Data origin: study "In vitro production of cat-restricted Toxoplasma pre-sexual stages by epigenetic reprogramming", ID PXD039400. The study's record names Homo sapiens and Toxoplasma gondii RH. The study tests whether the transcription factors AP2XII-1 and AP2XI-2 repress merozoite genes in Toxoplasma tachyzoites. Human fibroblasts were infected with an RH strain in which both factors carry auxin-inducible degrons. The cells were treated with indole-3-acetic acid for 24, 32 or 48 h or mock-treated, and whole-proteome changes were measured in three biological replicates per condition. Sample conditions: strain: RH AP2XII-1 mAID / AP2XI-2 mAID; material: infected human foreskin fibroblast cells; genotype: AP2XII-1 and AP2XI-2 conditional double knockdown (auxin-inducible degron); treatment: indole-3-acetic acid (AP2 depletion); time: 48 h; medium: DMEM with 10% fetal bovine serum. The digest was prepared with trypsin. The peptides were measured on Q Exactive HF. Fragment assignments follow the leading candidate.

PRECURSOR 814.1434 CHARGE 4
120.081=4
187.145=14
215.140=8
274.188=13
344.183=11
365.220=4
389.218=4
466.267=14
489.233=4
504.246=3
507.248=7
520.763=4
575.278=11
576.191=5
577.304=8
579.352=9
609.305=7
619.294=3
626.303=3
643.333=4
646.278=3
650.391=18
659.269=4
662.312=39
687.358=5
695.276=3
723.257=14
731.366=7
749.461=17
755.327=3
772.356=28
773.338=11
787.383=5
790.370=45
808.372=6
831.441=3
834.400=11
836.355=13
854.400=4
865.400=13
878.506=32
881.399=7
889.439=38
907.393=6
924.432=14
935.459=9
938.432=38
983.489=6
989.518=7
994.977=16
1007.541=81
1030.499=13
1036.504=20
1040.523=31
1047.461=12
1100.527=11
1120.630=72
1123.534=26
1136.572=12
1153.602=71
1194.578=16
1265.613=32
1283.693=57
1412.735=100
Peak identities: 120.081 (imm F) | 274.188 (y(2)) | 389.218 (y(3)) | 504.246 (y(4)) | 520.763 (b(9)(2+)) | 575.278 (y(5)) | 576.191 (PM(ox)GC(cam)N internal) | 577.304 (b(10)(2+)) | 609.305 (b(5)) | 662.312 (y(6)) | 723.257 (PM(ox)GC(cam)NF internal) | 772.356 (y(7)-H2O) | 773.338 (y(7)-NH3) | 790.370 (y(7)) | 889.439 (y(8)) | 938.432 (b(16)(2+)) | 983.489 (b(8)) | 994.977 (b(17)(2+)) | 1030.499 (b(18)(2+)) | 1036.504 (y(9)) | 1040.523 (b(9)) | 1100.527 (b(20)-H2O(2+)) | 1123.534 (y(10)) | 1136.572 (b(10)-NH3) | 1153.602 (b(10)) | 1194.578 (y(11)) | 1265.613 (y(12))
Top candidate: DKHDILNFGIPM(ox)GC(cam)NFIAASFVQSADDVR
Assignment confidence: secure, 99%
PTMs: oxidation on M12 and carbamidomethylation on C14
Formula: C142H217N39O45S2
Bond coverage: 16 of 28
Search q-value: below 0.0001
Protein match: Pyruvate kinase (BN1205_077720, A0A0F7UWM4)
Species: Toxoplasma gondii
Precursor neutral mass: 3252.544 Da